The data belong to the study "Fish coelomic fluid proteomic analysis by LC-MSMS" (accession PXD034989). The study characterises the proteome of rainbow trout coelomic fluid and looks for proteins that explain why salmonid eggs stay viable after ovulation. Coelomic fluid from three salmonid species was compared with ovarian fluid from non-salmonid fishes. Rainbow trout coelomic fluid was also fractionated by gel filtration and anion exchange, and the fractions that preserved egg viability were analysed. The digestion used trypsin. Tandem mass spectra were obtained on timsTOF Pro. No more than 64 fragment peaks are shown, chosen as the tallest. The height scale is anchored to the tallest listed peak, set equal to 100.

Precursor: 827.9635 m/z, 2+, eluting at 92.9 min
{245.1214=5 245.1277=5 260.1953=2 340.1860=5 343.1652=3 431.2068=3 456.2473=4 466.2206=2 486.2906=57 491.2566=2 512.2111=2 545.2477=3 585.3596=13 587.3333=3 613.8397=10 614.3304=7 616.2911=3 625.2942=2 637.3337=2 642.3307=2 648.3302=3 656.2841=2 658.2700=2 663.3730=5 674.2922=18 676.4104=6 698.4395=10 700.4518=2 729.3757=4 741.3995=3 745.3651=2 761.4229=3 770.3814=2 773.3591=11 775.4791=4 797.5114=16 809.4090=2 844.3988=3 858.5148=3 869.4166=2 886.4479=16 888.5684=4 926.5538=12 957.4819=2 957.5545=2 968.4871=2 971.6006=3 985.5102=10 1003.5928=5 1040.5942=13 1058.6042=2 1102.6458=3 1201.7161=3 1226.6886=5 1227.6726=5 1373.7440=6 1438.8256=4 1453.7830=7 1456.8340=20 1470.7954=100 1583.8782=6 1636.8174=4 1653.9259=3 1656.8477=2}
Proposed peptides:
1) ALPFWNEVIVPEIK: 99%
Modifications: none; Calculated mass: 1653.9130 Da; Precursor mass error: -0.4 ppm; Explained intensity: 62%; Observed mass: 1653.912 Da
Matched peaks:
- 245.1277: int(PF)
- 260.1953: y2
- 340.1860: int(PEI)
- 431.2068: int(PFW)
- 456.2473: int(NEVI)
- 486.2906: y4
- 545.2477: int(PFWN)
- 585.3596: y5
- 613.8397: y10^2
- 674.2922: int(PFWNE)
- 698.4395: y6
- 729.3757: b6
- 773.3591: int(PFWNEV)
- 797.5114: y7
- 926.5538: y8
- 957.4819: b8
- 1040.5942: y9
- 1373.7440: y11
- 1470.7954: y12
- 1583.8782: y13